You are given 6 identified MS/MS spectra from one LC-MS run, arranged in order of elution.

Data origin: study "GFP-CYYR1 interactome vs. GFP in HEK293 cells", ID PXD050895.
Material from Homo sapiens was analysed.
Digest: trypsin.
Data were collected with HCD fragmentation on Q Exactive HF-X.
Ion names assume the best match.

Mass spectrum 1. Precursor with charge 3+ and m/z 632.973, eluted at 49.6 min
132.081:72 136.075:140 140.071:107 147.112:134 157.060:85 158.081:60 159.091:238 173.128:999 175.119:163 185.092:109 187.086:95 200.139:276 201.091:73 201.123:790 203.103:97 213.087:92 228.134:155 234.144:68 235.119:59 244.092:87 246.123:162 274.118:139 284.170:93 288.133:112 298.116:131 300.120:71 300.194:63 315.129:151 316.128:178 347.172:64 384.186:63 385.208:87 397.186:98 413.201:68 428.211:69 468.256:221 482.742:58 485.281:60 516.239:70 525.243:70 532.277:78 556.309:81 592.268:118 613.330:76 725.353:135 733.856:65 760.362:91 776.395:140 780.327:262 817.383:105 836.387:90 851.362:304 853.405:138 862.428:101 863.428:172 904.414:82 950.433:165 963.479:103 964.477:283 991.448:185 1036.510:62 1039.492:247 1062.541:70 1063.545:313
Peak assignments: 147.112 y1; 234.144 y2; 468.256 y4; 725.353 y6; 853.405 y7; 1039.492 y8; 733.856 y12++; 836.387 y7-NH3; 213.087 b2-H2O; 300.120 b3-H2O; 413.201 b4-H2O; 203.103 a2; 159.091 immonium W
Best candidate: ETSLAENIWQEQPHSK
Confidence: 90%
Protein's organism: Homo sapiens
Order taken from the database: E1-L4, A5-I8, E11-Q12, P13-H14
Probably co-isolated: SWSSGPFPEDR [z=2] - 175.119 y1; 274.118 b2; 516.239 y4; 760.362 y6; 817.383 y7; 904.414 y8; 991.448 y9

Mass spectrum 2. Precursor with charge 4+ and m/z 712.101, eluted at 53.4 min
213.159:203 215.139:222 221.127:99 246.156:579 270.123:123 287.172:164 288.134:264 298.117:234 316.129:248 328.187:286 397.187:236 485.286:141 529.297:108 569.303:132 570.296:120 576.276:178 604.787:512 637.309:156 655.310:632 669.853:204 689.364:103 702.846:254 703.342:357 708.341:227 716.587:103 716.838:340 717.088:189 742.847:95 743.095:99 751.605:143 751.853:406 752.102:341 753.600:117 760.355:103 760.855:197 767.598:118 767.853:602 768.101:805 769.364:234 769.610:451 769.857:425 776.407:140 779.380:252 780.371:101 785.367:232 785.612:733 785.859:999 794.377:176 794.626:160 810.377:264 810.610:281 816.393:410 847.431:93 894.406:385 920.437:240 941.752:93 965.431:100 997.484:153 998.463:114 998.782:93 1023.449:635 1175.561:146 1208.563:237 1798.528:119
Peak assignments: 569.303 y10++; 760.855 y13++; 1175.561 y22++; 816.393 y23+++; 213.159 b2; 328.187 b3; 920.437 b18++; 998.463 b19++; 751.853 y13-H2O++
Best candidate: VLDAPGGGSVLVMEHMDMRHLSSHAAK
Confidence: 90%
Protein's organism: Homo sapiens
Order taken from the database: V1-L2, G6-E14, H15-D17, H20-K27

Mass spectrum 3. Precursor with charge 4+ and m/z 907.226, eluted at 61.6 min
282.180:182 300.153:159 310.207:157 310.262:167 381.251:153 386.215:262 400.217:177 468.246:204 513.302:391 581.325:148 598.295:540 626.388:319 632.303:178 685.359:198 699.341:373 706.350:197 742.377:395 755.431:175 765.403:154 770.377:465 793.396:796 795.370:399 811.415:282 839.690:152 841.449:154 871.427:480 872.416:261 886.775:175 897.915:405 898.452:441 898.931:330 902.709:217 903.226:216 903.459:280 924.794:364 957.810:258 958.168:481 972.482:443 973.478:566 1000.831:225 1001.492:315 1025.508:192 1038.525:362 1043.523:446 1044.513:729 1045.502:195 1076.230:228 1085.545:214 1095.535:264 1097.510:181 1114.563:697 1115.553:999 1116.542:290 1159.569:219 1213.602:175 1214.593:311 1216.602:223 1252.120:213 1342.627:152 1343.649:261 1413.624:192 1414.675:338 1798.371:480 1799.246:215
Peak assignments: 765.403 y15++; 898.452 y17++; 1095.535 y21++; 1159.569 y22++; 886.775 y26+++; 924.794 y27+++; 957.810 y28+++; 1000.831 y29+++; 1038.525 y30+++; 1076.230 y31+++; 400.217 b4; 513.302 b5; 626.388 b6; 755.431 b7; 872.416 y9-H2O; 902.709 precursor-H2O++++; 300.153 internal-EAV
Best candidate: VGDKLLEVNGVALQGAEHHEAVEALRGAGTAVQMR
Confidence: 90%
Protein's organism: Homo sapiens
Order taken from the database: V1-K4, G10-L13, G15-H18, H19-E20, A21-R35

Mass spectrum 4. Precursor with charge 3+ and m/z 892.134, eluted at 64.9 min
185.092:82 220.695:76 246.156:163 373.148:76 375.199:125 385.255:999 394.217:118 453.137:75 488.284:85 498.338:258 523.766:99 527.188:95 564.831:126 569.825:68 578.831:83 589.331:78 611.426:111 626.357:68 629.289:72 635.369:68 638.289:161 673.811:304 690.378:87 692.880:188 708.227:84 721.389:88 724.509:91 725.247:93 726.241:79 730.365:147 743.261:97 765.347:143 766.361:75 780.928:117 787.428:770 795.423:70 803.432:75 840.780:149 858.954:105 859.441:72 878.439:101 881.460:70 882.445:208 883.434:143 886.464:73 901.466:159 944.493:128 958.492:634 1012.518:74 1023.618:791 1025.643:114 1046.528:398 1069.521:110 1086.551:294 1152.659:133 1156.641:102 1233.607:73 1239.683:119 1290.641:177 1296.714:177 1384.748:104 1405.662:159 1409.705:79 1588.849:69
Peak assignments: 246.156 y2; 375.199 y3; 488.284 y4; 589.331 y5; 690.378 y6; 787.428 y7; 394.217 y7++; 901.466 y8; 958.492 y9; 1086.551 y10; 1233.607 y11; 1290.641 y12; 1405.662 y13; 1156.641 b11; 578.831 b11++; 635.369 b12++; 1384.748 b13; 692.880 b13++; 721.389 b14++; 1588.849 b15; 858.954 b16++; 944.493 b18++; 1069.521 y10-NH3; 569.825 b11-H2O++; 626.357 b12-H2O++; 886.464 precursor-NH3+++
Best candidate: ETAKRPVGGFLLDGFQGNPTTLEAR
Confidence: 99%
Protein's organism: Homo sapiens
Order taken from the database: E1-L11, A24-R25

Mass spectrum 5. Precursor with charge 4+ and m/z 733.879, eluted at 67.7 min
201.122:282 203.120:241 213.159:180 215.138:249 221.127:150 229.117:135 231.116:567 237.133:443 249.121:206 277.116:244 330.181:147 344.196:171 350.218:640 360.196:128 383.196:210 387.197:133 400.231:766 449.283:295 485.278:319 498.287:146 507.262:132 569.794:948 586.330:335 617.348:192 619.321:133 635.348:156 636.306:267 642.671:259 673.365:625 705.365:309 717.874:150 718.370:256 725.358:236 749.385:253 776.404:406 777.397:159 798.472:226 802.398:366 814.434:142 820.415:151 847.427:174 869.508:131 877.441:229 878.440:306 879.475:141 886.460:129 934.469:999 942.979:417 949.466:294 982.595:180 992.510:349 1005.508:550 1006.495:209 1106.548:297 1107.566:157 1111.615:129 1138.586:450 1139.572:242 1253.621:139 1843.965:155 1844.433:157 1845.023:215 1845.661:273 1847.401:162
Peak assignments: 400.231 y3; 586.330 y5; 673.365 y6; 802.398 y7; 949.466 y8; 798.472 b7; 869.508 b8; 982.595 b9; 878.440 b15++; 942.979 b16++; 992.510 b17++; 877.441 b23+++; 383.196 y3-NH3; 934.469 b16-NH3++
Best candidate: VSRQTLLALEKEEEEEVFESSVPQR
Confidence: 90%
Protein's organism: Homo sapiens
Order taken from the database: V1-L7, E10-E15, S21-V22, Q24-R25

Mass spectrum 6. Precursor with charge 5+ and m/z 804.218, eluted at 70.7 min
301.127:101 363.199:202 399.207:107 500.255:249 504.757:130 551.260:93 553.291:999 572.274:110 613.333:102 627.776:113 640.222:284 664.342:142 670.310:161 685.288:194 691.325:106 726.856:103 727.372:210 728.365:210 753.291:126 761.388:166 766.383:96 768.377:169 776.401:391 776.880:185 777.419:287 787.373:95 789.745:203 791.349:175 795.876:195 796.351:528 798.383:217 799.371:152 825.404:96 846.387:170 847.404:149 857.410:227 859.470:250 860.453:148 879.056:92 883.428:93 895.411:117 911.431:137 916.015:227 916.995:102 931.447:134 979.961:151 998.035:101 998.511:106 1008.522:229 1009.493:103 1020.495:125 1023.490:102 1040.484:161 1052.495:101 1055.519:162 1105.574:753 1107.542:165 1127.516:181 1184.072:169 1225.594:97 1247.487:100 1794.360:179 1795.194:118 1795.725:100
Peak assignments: 399.207 y3; 685.288 y6; 798.383 y7; 1008.522 y9; 504.757 y9++; 1105.574 y10; 553.291 y10++; 726.856 y13++; 776.401 y14++; 301.127 b2; 859.470 b14++; 916.015 b15++; 789.745 b20+++
Best candidate: HYLHIIENKPLYPVIYDSNGVVLSM[Oxidation]PPIINGDHSR
Confidence: 90%
Protein's organism: Homo sapiens
Order taken from the database: H1-Y2, L3-V14, Y16-G20, L23-M25, P27-I28, N30-D32, H33-R35